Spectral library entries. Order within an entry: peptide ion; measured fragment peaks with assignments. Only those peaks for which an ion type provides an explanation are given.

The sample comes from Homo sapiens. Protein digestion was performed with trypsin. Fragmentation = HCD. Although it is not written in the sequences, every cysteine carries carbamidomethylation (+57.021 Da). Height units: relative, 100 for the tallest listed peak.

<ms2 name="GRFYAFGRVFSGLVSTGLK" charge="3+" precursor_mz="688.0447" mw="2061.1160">
<mzs>120.080 129.102 130.086 147.112 197.103 214.129 260.196 317.217 344.171 418.266 469.738 478.246 505.298 673.344 682.043 682.373 729.884 779.417 814.429 822.934 851.459 873.460 901.969 925.001 958.510</mzs>
<intensities>25 47 43 93 17 11 27 21 9 14 11 14 21 31 23 43 62 45 12 28 18 16 100 22 74</intensities>
<assignment>"immonium F" "y1-H2O" "y1-NH3" "y1" "b2-NH3" "b2" "y2" "y3" "b3-NH3" "y4" "b8-NH3++" "b8++" "y5" "b12++" "parent-H2O+++" "parent-NH3+++" "b13++" "b14++" "b15-NH3++" "b15++" "y16++" "b16++" "b17++" "y17++" "b18++"</assignment>
</ms2>
How sure: almost certain